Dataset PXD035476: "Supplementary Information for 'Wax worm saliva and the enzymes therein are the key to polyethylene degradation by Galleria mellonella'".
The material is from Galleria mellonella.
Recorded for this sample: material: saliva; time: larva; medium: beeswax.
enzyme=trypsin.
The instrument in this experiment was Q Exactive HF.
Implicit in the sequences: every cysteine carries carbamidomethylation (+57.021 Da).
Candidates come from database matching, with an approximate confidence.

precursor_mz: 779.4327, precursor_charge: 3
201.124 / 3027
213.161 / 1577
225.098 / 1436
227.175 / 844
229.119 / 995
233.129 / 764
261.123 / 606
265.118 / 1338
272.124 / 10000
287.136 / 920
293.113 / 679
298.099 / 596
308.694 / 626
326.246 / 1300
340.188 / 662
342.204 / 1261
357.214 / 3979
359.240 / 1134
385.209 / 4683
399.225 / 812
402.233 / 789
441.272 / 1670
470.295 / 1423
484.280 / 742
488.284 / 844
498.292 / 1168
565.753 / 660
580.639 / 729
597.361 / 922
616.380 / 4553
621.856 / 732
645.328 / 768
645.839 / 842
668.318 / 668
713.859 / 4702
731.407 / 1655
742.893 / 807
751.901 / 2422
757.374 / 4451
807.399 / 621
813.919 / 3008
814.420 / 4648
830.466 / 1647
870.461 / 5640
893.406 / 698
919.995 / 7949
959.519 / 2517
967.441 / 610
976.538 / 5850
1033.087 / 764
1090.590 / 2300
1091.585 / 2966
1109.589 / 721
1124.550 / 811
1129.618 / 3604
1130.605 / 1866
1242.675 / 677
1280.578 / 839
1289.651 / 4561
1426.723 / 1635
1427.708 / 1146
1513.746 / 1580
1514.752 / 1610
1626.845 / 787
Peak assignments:
m/z 201.124: LS internal
m/z 213.161: IV internal
m/z 225.098: SH internal
m/z 227.175: II internal
m/z 229.119: DI internal
m/z 272.124: b3
m/z 298.099: HC internal
m/z 308.694: y5(2+)
m/z 326.246: IIV internal
m/z 342.204: DII internal
m/z 357.214: a4
m/z 359.240: y3
m/z 385.209: b4
m/z 399.225: GLEV internal
m/z 441.272: VDII internal
m/z 470.295: a5
m/z 488.284: y4
m/z 498.292: b5
m/z 597.361: b6
m/z 616.380: y5
m/z 645.328: y11(2+)
m/z 713.859: y12(2+)
m/z 731.407: y6
m/z 757.374: y13(2+)
m/z 813.919: y14(2+)
m/z 814.420: y14(2+) 13C
m/z 830.466: y7
m/z 870.461: y15(2+)
m/z 919.995: y16(2+)
m/z 959.519: y8
m/z 976.538: y17(2+)
m/z 1033.087: y18(2+)
m/z 1090.590: y19(2+)
m/z 1129.618: y10
m/z 1289.651: y11
m/z 1426.723: y12
m/z 1513.746: y13
m/z 1514.752: y13 13C
m/z 1626.845: y14
What it could be:
* GVDIIVLLSHCGLEVDKELAR: 0.99
Modified residues: only the fixed ones
Chemical formula: C102H174N28O32S
Calculated mass: 2335.2570 Da
Precursor error: +8.3 ppm
Matched intensity: 81%
Cleavages seen: 16 of 20
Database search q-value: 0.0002
Neutral mass: 2335.276 Da